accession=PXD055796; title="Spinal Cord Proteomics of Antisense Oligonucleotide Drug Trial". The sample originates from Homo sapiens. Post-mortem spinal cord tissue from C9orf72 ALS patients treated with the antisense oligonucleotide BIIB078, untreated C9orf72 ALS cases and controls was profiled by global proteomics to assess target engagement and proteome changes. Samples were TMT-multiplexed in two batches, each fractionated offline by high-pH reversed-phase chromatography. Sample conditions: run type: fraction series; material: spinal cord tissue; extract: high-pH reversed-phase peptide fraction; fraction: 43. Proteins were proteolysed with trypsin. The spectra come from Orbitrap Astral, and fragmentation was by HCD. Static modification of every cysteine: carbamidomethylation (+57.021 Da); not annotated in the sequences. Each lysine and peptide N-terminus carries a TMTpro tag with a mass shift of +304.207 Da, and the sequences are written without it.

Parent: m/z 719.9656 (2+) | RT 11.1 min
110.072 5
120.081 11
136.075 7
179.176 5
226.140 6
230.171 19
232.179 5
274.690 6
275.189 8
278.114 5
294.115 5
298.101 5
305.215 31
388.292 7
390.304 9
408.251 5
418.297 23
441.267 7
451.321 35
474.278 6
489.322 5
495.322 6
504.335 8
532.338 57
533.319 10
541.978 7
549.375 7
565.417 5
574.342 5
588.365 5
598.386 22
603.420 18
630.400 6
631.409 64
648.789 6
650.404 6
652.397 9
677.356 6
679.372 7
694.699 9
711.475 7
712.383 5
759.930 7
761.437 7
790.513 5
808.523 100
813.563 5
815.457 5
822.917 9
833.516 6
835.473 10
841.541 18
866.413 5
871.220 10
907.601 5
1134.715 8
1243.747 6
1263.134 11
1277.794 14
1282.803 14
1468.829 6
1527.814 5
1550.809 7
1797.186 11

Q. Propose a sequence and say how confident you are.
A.
- INVPIFK 99%

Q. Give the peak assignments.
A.
808.523	y4
631.409	b3
532.338	b2
451.321	y1
305.215	intact tag
418.297	b1
598.386	y2
603.420	a3
841.541	b5
120.081	imm F
390.304	a1
711.475	y3
790.513	y4-H2O
907.601	y5

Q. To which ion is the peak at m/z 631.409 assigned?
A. m/z 631.409 corresponds to b3, i.e. the first 3 residues (INV), charge 1+.

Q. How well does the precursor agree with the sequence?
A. Theory gives m/z 719.9675; the error is then -2.7 ppm.